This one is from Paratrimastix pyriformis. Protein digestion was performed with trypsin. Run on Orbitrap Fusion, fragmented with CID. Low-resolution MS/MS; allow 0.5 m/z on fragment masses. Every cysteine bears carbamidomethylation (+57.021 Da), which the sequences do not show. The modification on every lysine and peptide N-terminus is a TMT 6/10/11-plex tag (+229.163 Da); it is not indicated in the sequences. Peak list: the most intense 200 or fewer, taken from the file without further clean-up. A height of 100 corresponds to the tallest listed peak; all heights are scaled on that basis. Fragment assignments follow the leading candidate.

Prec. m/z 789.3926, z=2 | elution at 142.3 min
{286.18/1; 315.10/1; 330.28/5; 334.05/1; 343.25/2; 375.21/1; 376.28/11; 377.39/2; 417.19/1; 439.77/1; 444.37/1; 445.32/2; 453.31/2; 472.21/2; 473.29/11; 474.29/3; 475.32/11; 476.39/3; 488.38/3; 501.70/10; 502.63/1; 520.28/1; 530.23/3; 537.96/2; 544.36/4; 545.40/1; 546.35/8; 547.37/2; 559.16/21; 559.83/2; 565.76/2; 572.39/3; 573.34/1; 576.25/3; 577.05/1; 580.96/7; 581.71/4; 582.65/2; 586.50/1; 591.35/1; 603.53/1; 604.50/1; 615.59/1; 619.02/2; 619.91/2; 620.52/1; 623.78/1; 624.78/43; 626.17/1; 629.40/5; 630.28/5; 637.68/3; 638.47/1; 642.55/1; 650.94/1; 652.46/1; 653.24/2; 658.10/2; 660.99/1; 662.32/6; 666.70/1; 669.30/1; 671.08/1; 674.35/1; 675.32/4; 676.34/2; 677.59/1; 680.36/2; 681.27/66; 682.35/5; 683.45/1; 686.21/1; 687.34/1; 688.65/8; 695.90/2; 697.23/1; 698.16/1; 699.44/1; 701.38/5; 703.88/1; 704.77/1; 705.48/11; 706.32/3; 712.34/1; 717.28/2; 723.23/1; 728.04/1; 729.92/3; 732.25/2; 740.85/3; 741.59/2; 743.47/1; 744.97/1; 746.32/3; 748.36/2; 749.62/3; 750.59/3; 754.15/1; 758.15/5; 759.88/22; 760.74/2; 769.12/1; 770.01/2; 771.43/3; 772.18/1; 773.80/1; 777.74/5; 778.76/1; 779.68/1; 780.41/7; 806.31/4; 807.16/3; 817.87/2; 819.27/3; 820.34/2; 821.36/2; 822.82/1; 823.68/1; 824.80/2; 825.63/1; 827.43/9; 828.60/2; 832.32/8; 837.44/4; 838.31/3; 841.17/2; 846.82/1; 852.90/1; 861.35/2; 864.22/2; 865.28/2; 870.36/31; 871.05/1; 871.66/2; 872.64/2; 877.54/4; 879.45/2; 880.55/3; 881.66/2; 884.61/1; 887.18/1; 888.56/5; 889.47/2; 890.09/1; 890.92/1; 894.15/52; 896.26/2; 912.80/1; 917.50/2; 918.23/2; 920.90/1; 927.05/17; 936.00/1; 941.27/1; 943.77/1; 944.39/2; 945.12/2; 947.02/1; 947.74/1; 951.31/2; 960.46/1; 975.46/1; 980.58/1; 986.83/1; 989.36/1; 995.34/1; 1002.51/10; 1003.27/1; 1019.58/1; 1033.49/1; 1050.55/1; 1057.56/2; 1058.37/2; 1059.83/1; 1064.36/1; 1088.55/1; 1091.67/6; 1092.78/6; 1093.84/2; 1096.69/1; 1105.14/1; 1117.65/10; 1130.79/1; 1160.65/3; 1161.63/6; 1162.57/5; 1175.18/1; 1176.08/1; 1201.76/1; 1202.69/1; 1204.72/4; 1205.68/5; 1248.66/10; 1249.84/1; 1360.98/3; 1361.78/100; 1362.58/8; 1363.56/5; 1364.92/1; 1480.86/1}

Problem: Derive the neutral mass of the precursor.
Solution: In daltons, 1576.771, from (m/z − 1.00728) × 2.

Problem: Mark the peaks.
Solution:
- y3, 330.28
- y5, 576.25
- y7, 746.32
- y8, 877.54
- b2, 488.38
- b3, 559.16
- b4, 630.28
- b5, 701.38
- b6, 832.32
- b8, 1002.51
- b9, 1117.65
- b10, 1248.66
- b11, 1361.78
- b10 M+1, 1249.84
- b11 M+1, 1362.58

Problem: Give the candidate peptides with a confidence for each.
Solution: {"EEAAAMGIDMLPT": "99%"}